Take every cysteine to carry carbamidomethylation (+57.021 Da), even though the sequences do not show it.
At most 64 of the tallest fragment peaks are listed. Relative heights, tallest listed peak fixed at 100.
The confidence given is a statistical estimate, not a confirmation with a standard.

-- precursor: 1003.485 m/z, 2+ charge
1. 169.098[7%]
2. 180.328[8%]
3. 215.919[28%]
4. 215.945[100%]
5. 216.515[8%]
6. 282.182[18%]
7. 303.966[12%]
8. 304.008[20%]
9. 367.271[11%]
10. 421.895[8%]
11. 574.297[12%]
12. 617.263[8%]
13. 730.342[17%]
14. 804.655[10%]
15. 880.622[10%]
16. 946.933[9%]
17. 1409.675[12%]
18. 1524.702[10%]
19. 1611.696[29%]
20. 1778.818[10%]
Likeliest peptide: LPAISDQDMNAYLAEQAR
How sure: 0.90
Alternative assignments: nothing close
Mods: none | Chemical formula: C85H136N24O30S | Calculated mass: 2004.9575 Da | Organism: Danio rerio | Observed mass: 2004.955 Da | Order not fixed by the main ion series: P2-A3, Q7-L13, A14-R18
Peak assignments:
y5 574.297
y12 1409.675
y13 1524.702
y14 1611.696
y17^2 946.933
b3 282.182
y16-NH3 1778.818

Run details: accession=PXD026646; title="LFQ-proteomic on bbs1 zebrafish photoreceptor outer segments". Source organism: Danio rerio. Sample conditions: material: photoreceptor outer segments (retina); genotype: bbs1 knockout; time: adult, 5 months; extract: sucrose gradient enriched outer segments. Digestion: trypsin. Mass spectrometer: Q Exactive HF. Fragmentation method: HCD.